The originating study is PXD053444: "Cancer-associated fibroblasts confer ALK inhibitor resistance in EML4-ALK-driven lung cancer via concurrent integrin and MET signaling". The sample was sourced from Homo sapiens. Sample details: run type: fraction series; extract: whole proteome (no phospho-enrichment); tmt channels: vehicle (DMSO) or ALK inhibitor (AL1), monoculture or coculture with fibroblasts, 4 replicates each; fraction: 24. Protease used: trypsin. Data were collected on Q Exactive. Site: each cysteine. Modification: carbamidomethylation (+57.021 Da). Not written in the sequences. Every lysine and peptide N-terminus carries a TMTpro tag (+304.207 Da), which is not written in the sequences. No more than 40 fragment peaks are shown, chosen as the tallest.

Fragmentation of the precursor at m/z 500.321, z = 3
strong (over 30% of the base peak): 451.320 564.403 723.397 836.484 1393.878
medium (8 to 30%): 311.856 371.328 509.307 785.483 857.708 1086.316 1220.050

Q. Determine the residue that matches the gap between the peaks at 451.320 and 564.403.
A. The spacing comes out at 113.083. That corresponds to leucine or isoleucine (L/I), residue mass 113.084.

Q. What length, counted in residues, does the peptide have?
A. Peptide length = 8 residues.

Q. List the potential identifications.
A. GFVDLVIK
Confidence in the match: 0.99

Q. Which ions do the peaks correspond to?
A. y1 at 451.320 | b2 at 509.307 | y2 at 564.403 | b4 at 723.397 | b5 at 836.484

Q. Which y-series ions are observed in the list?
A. y1 and y2.

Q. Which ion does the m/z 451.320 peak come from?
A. What appears at m/z 451.320 is y1, namely the last residue (K), charge 1+.